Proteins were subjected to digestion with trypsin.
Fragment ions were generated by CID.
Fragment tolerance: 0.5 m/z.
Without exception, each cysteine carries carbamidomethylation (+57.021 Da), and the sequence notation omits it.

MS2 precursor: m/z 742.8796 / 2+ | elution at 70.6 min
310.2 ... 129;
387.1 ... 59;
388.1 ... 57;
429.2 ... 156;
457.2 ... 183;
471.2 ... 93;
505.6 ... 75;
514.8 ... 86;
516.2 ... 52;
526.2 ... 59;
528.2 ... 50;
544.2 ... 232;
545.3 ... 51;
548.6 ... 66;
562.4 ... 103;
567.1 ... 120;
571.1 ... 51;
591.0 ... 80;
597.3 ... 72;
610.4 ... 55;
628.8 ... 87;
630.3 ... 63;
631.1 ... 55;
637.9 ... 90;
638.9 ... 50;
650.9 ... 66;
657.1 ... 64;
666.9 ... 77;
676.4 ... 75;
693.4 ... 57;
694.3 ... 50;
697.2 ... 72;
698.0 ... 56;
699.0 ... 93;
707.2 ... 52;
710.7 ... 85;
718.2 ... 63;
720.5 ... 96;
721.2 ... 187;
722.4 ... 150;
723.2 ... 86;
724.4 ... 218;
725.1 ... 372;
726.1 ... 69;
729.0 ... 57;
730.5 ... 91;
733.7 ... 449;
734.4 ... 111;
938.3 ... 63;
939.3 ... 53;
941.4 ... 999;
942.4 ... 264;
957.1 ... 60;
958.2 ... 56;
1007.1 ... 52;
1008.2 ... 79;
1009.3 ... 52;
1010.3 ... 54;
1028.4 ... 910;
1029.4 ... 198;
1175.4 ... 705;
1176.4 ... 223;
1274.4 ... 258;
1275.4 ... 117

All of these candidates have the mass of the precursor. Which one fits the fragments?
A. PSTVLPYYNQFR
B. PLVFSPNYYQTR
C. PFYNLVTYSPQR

Candidate B: PLVFSPNYYQTR. b and y ions that find a matching peak: 2 for A, 13 for B and 2 for C.

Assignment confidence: 0.99
Peak assignments: b3 (310.2); y3-NH3 (387.1); a4 (429.2); b4 (457.2); y7^2 (471.2); y8^2 (514.8); a5 (516.2); b5-H2O (526.2); b5 (544.2); b5+i (545.3); y4 (567.1); y10-H2O^2 (628.8); y10^2 (637.9); p-H2O^2 (733.7); y7 (941.4); y7+i (942.4); y8-H2O (1010.3); y8 (1028.4); y8+i (1029.4); y9 (1175.4); y9+i (1176.4); y10 (1274.4); y10+i (1275.4)